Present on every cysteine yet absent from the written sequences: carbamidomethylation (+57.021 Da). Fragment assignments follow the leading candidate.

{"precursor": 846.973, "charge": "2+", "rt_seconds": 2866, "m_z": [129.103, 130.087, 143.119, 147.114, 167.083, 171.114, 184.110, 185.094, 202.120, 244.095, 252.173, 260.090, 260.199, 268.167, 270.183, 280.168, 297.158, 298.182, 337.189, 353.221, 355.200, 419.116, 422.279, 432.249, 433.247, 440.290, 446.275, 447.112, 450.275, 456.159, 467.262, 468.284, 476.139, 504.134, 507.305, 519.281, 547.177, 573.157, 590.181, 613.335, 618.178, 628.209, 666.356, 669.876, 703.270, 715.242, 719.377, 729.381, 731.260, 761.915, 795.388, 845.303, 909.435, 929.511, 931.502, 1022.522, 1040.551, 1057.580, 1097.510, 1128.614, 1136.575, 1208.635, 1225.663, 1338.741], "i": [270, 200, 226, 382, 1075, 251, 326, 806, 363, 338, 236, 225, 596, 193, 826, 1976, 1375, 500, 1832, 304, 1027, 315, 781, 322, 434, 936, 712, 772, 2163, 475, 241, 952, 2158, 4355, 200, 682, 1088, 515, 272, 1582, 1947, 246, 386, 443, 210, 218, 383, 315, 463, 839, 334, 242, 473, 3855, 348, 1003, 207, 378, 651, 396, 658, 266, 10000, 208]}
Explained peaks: {"y4+": 446.275, "y7+ +SAD": 719.377, "y9+ +PI": 929.511, "y10+ +Q": 1057.580, "y11+ +A": 1128.614, "y12+ +P": 1225.663, "y12++": 613.335, "y13+ +I": 1338.741, "y13++": 669.876, "y15++ +PS": 761.915, "b2+ +GL": 171.114, "b3+ +P": 268.167, "b4+ +S": 355.200, "b5+ +I": 468.284, "y10-NH3+": 1040.551, "y12-NH3+": 1208.635, "b4-H2O+": 337.189, "b5-H2O+": 450.275, "a2+": 143.119, "a5+": 440.290, "PS-H2O internal": 167.083, "PS internal": 185.094, "PAQ internal": 297.158}
Peptide candidates:
1. GLPSIPAQPISADIASR (0.99)
Modified residues: none | Chemical formula: C74H125N21O24 | Explained intensity: 53% | Backbone bonds with an ion: 9 of 16 | Order not fixed by the main ion series: G1-L2, P9-I10, S11-D13, I14-R17

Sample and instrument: Source species: Homo sapiens. Fragmentation | HCD.